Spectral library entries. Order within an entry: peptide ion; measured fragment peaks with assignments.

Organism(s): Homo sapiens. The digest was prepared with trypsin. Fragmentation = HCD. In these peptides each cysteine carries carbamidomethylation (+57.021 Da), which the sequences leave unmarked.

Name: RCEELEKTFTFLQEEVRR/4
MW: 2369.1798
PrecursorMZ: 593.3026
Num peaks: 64
120.081 127 imm F
129.102 542
130.086 38
136.075 57
147.113 67
157.097 27
175.119 141 y1+
185.129 28
215.648 63 y3++
221.128 109 internal TF-CO
240.134 121 internal EK-H2O
249.123 68 internal TF
258.146 30 internal EK
260.197 37
294.182 40
317.140 29 b2+
430.288 30 y3+
446.180 110 b3+
465.260 61 y7++
492.732 86
505.740 37
514.744 55 b8-H2O++
523.749 82 b8++
538.795 159 y8++
541.257 29
547.228 74 a4+
558.198 37 b4-NH3+
567.308 43
572.746 52
575.223 385 b4+
584.296 40
588.799 90 prec-H2O++++
589.319 337 y9++
629.289 49
654.343 78 y10-NH3++
660.311 104 a5+
662.853 667 y10++
666.392 63
670.295 47 b5-H2O+
671.346 56 y5-NH3+
671.834 35
688.307 274 b5+
691.366 62
704.371 106 y11-H2O++
713.377 999 y11++
718.377 32
748.461 28
768.420 33 y12-H2O++
777.424 256 y12++
782.905 27
789.353 157 a6+
799.401 87 y6-NH3+
816.434 29 y6+
817.350 450 b6+
832.938 49 y13-H2O++
834.377 86
841.945 86 y13++
878.548 28
912.492 41 y7-NH3+
945.445 120 b7+
1016.508 37
1028.492 37
1059.557 40 y8-NH3+
1160.607 36 y9-NH3+
Certainty: 99%

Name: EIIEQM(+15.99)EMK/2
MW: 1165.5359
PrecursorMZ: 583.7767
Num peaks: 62
129.066 14
129.103 21 y1-H2O+
130.086 25 y1-NH3+
147.113 120 y1+
197.129 170
215.140 659 a2+
225.124 106 b2-H2O+
231.999 10
243.134 573 b2+
255.021 23
258.110 22 internal EQ
278.154 86 y2+
284.010 47
286.023 11
294.953 28
297.033 17
310.214 100
315.041 79
338.208 270 b3-H2O+
356.217 68 b3+
371.188 13
397.166 65 y6-H2O++
397.655 14 y6-NH3++
403.186 20
406.171 70 y6++
407.196 63 y3+
434.712 14
444.701 61
453.705 25 y7-H2O++
453.977 15
454.204 75 y7-NH3++
454.975 30
455.964 16
462.713 502 y7++
464.958 15
467.250 70 b4-H2O+
471.984 19
478.979 16
479.969 15
485.269 26
496.993 130
519.254 16 y8++
534.187 24 internal EQM(+15.99)E
542.770 74
546.276 17
550.794 15
554.233 200 y4+
572.799 27
575.275 32
575.769 18
664.280 58 y5-H2O+
665.267 79 y5-NH3+
678.928 16
682.291 490 y5+
742.343 16 b6-H2O+
747.341 73
776.291 18
793.325 128 y6-H2O+
811.333 999 y6+
860.414 83 y7-CH4SO+
889.376 18
924.418 772 y7+
Certainty: 99%